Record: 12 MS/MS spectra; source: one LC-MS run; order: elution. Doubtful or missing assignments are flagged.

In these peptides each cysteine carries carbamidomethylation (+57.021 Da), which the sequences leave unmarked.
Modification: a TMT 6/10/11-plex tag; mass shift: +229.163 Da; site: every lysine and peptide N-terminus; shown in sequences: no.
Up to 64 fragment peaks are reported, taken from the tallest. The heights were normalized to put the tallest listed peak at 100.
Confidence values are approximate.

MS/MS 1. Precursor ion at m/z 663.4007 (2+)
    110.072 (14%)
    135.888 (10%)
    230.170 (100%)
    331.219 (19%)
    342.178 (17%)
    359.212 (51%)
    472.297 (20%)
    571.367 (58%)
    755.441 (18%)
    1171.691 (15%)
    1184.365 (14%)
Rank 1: EIVPVTVPSR (highly likely, 90%)
Fragment annotation:
- 230.170: cleaved tag
- 331.219: a1
- 342.178: y3-NH3
- 359.212: b1
- 472.297: b2
- 571.367: b3
- 755.441: y7

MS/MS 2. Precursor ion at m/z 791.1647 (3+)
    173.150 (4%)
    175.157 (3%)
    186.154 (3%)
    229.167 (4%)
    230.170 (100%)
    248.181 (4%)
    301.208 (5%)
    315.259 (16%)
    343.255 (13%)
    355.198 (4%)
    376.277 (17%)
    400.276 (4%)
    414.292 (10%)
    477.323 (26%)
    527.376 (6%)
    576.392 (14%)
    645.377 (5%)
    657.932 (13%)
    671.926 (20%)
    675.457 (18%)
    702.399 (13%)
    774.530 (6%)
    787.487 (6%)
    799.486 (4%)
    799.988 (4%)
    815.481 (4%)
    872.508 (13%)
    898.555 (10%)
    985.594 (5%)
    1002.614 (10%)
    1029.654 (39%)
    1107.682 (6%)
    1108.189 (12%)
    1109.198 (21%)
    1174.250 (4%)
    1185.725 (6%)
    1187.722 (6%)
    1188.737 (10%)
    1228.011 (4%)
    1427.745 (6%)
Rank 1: IGTSGGIGLKPGTVVVTK (almost certain, 99%)
Fragment annotation:
- 230.170: cleaved tag
- 315.259: a1
- 343.255: b1
- 355.198: int PGTV
- 376.277: y1
- 400.276: b2
- 477.323: y2
- 576.392: y3
- 645.377: b5
- 671.926: b10²⁺
- 675.457: y4
- 702.399: b6
- 774.530: y5
- 787.487: a7
- 799.486: b13²⁺
- 799.988: b13²⁺ M+1
- 815.481: b7
- 872.508: b8
- 898.555: b15²⁺
- 985.594: b9
- 1029.654: y8

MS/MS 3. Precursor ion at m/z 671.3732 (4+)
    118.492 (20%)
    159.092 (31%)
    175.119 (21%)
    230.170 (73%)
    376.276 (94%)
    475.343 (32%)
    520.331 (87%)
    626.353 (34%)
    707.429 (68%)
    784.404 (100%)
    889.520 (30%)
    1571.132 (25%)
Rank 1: KDYLTGDNSDIIPTDTVK (highly likely, 90%)
Fragment annotation:
- 230.170: cleaved tag
- 376.276: y1
- 475.343: y2
- 626.353: b7²⁺
- 784.404: b10²⁺
- 889.520: y6

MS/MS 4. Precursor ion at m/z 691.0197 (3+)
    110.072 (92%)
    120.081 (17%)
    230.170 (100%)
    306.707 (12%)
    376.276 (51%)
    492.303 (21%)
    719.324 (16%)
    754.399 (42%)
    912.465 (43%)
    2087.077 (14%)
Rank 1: YVFDSAFHPDTGEK (highly likely, 90%)
Fragment annotation:
- 110.072: imm(H)
- 120.081: imm(F)
- 230.170: cleaved tag
- 376.276: y1
- 492.303: b2
- 754.399: b4
- 912.465: b6

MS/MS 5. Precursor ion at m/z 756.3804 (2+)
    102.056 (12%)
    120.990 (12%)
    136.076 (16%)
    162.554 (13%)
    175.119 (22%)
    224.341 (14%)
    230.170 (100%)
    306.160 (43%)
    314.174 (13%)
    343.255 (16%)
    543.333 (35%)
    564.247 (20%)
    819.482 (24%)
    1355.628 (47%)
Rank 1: IAELYEEEMR (almost certain, 99%)
Fragment annotation:
- 102.056: imm(E)
- 136.076: imm(Y)
- 175.119: y1
- 230.170: cleaved tag
- 306.160: y2
- 314.174: int AEL
- 343.255: b1
- 543.333: b3
- 564.247: y4
- 819.482: b5

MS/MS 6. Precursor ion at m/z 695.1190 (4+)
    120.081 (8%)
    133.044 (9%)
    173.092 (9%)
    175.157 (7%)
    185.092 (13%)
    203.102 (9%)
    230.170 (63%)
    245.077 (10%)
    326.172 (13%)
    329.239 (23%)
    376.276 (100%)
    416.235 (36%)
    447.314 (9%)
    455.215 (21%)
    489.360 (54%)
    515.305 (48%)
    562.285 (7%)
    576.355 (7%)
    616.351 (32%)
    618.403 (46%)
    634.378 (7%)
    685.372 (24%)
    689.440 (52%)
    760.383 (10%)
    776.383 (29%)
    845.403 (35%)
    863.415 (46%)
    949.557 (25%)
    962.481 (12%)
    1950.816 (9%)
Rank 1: GEVTCSVTTAQPLDEASLAELK (highly likely, 90%)
Fragment annotation:
- 133.044: imm(C(cam))
- 173.092: int TA
- 185.092: int TT-H2O
- 203.102: int TT
- 230.170: cleaved tag
- 245.077: int DE
- 326.172: int PLD
- 376.276: y1
- 416.235: b2
- 455.215: int PLDE
- 489.360: y2
- 515.305: b3
- 616.351: b4
- 618.403: y3
- 689.440: y4
- 776.383: b5
- 845.403: b6-H2O
- 863.415: b6
- 962.481: b7

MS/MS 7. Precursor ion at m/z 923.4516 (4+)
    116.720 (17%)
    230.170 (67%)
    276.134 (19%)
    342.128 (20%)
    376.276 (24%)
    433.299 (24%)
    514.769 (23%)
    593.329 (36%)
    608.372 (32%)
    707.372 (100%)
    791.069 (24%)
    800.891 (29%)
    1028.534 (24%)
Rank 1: HIGAYQELDNTEQVQALVDPEMCINCGK (highly likely, 90%)
Fragment annotation:
- 230.170: cleaved tag
- 342.128: int DPE
- 376.276: y1
- 433.299: y2
- 514.769: b7²⁺
- 593.329: y3
- 608.372: b4
- 707.372: y4
- 800.891: b12²⁺
- 1028.534: b7

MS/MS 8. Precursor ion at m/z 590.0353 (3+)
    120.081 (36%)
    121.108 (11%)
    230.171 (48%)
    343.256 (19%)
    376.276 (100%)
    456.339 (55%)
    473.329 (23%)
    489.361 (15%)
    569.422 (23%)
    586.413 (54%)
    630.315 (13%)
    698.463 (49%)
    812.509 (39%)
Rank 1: LIIENIEQPIK (about even, 60%); alternatively LIIENIEQPLK (about even, 40%)
The sequence fits with Ile and with Leu.
Fragment annotation for the leading candidate:
- 230.171: cleaved tag
- 343.256: b1
- 376.276: y1
- 456.339: b2
- 489.361: y2
- 569.422: b3
- 586.413: y3
- 698.463: b4
- 812.509: b5

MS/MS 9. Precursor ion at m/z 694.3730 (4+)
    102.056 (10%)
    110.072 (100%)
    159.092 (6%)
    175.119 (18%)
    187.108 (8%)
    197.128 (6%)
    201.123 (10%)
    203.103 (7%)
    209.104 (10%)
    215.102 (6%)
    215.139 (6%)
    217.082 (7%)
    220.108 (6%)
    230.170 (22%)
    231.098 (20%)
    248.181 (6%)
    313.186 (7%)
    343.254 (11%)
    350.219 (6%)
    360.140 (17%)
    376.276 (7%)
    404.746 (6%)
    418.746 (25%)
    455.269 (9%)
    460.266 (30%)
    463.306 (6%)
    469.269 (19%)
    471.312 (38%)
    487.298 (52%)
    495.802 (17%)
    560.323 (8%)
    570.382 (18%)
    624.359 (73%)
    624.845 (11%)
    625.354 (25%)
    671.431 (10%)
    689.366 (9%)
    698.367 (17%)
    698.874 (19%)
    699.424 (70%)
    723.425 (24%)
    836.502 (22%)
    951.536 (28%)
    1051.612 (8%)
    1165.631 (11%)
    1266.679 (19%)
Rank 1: LQVEHTVTEEITDVDLVHAQLR (almost certain, 99%)
Fragment annotation:
- 102.056: imm(E)
- 110.072: imm(H)
- 175.119: y1
- 187.108: int DV-CO
- 197.128: int IT-H2O
- 201.123: int TV
- 203.103: int TE-CO
- 209.104: int HA
- 215.102: int DV
- 215.139: int IT
- 217.082: int TD
- 230.170: cleaved tag
- 231.098: int TE
- 313.186: int AQL
- 343.254: b1
- 350.219: int LVH
- 360.140: int TEE
- 418.746: b5²⁺
- 460.266: b6-H2O²⁺
- 469.269: b6²⁺
- 471.312: b2
- 487.298: y4
- 560.323: b8-H2O²⁺
- 570.382: b3
- 624.359: y5
- 624.845: b9-H2O²⁺
- 671.431: a4
- 689.366: b10-H2O²⁺
- 698.367: b10²⁺
- 698.874: b10²⁺ M+1
- 699.424: b4
- 723.425: y6
- 836.502: y7
- 951.536: y8
- 1165.631: y10
- 1266.679: b9

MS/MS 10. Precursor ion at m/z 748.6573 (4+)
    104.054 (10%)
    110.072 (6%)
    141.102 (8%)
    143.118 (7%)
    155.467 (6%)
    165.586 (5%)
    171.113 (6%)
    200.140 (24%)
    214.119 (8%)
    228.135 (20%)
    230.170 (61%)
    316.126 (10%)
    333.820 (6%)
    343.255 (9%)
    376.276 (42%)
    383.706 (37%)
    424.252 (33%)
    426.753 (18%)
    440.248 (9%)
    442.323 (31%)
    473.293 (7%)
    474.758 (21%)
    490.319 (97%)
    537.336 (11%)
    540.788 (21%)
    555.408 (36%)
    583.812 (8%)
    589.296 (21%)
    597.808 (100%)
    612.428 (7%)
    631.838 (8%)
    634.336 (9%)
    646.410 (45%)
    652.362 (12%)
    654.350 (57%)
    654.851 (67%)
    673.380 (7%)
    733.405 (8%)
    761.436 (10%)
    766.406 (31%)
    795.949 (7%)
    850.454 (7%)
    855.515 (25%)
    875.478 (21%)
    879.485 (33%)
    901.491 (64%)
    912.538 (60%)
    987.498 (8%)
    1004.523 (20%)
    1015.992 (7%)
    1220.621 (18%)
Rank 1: GHLDNISNNLLIGAVNIENDGVNK (almost certain, 99%)
Fragment annotation:
- 110.072: imm(H)
- 143.118: int IG-CO
- 171.113: int IG
- 200.140: int NI-CO
- 214.119: int VN
- 228.135: int NI
- 230.170: cleaved tag
- 316.126: int SNN
- 376.276: y1
- 383.706: b5²⁺
- 424.252: b2
- 440.248: b6²⁺
- 473.293: y2-NH3
- 474.758: b7-H2O²⁺
- 490.319: y2
- 537.336: b3
- 540.788: b8²⁺
- 589.296: b9-NH3²⁺
- 597.808: b9²⁺
- 646.410: y4
- 652.362: b4
- 654.350: b10²⁺
- 654.851: b10²⁺ M+1
- 761.436: y5
- 766.406: b5
- 795.949: b13²⁺
- 875.478: y6
- 879.485: b6
- 987.498: y7-NH3
- 1004.523: y7
Likely also present: LVIGQDGIMSTPAVSCVIR/3 at m/z 749.08, with b2 442.323, b3 555.408, b4 612.428, y5 634.336, y6 733.405, b6 855.515, y8 901.491, b7 912.538, y11 1220.621

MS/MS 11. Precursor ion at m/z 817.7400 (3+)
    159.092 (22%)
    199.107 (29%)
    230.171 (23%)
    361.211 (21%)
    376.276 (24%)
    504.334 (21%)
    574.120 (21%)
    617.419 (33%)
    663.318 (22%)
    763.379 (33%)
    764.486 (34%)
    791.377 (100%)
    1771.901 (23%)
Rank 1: MNMGQPEPGDWNTFLQK (highly likely, 90%)
Fragment annotation:
- 159.092: imm(W)
- 230.171: cleaved tag
- 361.211: b1
- 376.276: y1
- 504.334: y2
- 617.419: y3
- 663.318: b4
- 763.379: a5
- 764.486: y4
- 791.377: b5
- 1771.901: y13-NH3

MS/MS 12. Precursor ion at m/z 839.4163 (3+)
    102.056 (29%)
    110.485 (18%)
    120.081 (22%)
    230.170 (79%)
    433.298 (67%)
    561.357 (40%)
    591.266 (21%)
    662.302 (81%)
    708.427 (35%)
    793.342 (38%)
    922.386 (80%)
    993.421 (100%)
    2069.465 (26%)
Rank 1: MDDAMEAISGLENTTFQGK (highly likely, 90%)
Fragment annotation:
- 102.056: imm(E)
- 120.081: imm(F)
- 230.170: cleaved tag
- 433.298: y2
- 561.357: y3
- 591.266: b3
- 662.302: b4
- 708.427: y4
- 793.342: b5
- 922.386: b6
- 993.421: b7

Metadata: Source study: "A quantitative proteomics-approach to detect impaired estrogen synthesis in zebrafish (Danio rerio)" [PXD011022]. The material is from Danio rerio. Conditions of this sample: material: liver; time: 21 days exposure. The protease here was trypsin. The mass spectrometer was Q Exactive.